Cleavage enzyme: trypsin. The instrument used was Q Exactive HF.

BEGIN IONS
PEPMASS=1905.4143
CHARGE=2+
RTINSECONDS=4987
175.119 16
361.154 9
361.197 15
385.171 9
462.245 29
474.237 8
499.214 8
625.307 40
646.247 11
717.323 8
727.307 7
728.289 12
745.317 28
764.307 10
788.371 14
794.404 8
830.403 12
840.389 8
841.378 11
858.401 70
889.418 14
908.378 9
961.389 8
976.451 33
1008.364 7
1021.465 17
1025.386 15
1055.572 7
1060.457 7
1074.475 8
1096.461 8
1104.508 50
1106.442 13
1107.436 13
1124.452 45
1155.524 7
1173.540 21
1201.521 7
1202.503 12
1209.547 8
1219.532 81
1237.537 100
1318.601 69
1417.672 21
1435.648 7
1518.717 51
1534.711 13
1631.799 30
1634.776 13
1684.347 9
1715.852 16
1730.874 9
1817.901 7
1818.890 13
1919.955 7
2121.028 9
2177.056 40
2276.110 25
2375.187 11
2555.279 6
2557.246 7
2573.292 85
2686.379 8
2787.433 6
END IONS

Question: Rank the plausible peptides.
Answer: TDYPGTENM[+15.9949]VIPTVVGGGSTSVITVVDQSTYYTWR - 99%

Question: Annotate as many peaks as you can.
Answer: y_1 at 175.119, NM[+15.9949]V internal at 361.154, y_2 at 361.197, PGTE internal at 385.171, y_3 at 462.245, NM[+15.9949]VI internal at 474.237, PGTEN internal at 499.214, y_4 at 625.307, PGTENM[+15.9949] internal at 646.247, b_7 at 764.307, y_5 at 788.371, y_6 at 889.418, b_9-CH4SO at 961.389, y_7 at 976.451, b_9-NH3 at 1008.364, b_9 at 1025.386, b_10-CH4SO at 1060.457, a_10 at 1096.461, y_8 at 1104.508, b_10-H2O at 1106.442, b_10-NH3 at 1107.436, b_10 at 1124.452, b_11-CH4SO at 1173.540, y_9-H2O at 1201.521, y_9-NH3 at 1202.503, a_11 at 1209.547, y_9 at 1219.532, b_11 at 1237.537, y_10 at 1318.601, y_11 at 1417.672, b_13 at 1435.648, y_12 at 1518.717, b_14 at 1534.711, y_13 at 1631.799, y_32 2+ at 1715.852, y_14 at 1730.874, y_15 at 1817.901, y_15 isotope at 1818.890, y_20 at 2177.056, y_21 at 2276.110, y_22 at 2375.187, y_24-H2O at 2555.279, y_24 at 2573.292, y_25 at 2686.379

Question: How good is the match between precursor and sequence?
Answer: The calculated value is m/z 1905.4144, and the resulting error is 0.0 ppm.

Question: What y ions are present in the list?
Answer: y1, y2, y3, y4, y5, y6, y7, y8, y9, y10, y11, y12, y13, y14, y15, y20, y21, y22, y24, y25 and y32.